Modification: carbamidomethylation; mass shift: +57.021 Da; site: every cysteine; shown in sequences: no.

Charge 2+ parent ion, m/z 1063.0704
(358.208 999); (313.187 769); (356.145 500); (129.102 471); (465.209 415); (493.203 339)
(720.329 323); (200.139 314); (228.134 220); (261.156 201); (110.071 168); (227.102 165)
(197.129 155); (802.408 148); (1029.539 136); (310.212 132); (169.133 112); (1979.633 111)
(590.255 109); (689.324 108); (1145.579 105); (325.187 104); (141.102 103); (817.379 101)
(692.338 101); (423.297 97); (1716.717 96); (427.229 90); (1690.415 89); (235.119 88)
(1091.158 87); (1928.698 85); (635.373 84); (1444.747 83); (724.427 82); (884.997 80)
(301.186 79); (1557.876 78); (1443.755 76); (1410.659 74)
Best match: PEEHPVLLTEAPLNPKANR 75%
Precursor neutral mass: 2124.126 Da
Annotated peaks:
(358.208 999) = unknown; (313.187 769) = unknown; (356.145 500) = b_3; (129.102 471) = unknown; (465.209 415) = a_4; (493.203 339) = b_4
(720.329 323) = unknown; (200.139 314) = unknown; (228.134 220) = unknown; (261.156 201) = unknown; (110.071 168) = immonium H; (227.102 165) = b_2
(197.129 155) = unknown; (802.408 148) = b_7; (1029.539 136) = unknown; (310.212 132) = int. PVL; (169.133 112) = unknown; (1979.633 111) = unknown
(590.255 109) = b_5; (689.324 108) = b_6; (1145.579 105) = b_10; (325.187 104) = int. PLN; (141.102 103) = unknown; (817.379 101) = unknown
(692.338 101) = unknown; (423.297 97) = int. PVLL; (1716.717 96) = unknown; (427.229 90) = unknown; (1690.415 89) = unknown; (235.119 88) = unknown
(1091.158 87) = unknown; (1928.698 85) = unknown; (635.373 84) = unknown; (1444.747 83) = unknown; (724.427 82) = unknown; (884.997 80) = unknown
(301.186 79) = unknown; (1557.876 78) = unknown; (1443.755 76) = unknown; (1410.659 74) = unknown

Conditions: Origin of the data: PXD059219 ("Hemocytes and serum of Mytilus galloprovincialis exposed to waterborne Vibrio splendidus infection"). The sample material stems from Mytilus galloprovincialis. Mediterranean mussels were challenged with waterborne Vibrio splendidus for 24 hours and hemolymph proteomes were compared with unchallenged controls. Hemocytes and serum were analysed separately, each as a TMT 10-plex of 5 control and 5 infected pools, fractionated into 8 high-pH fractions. Sample details: run type: fraction series; material: hemocytes; tmt mix: 5 control and 5 Vibrio splendidus infected pools; fraction: high pH fraction 1. Digestion of the proteins employed trypsin. Which instrument? LTQ Orbitrap Elite.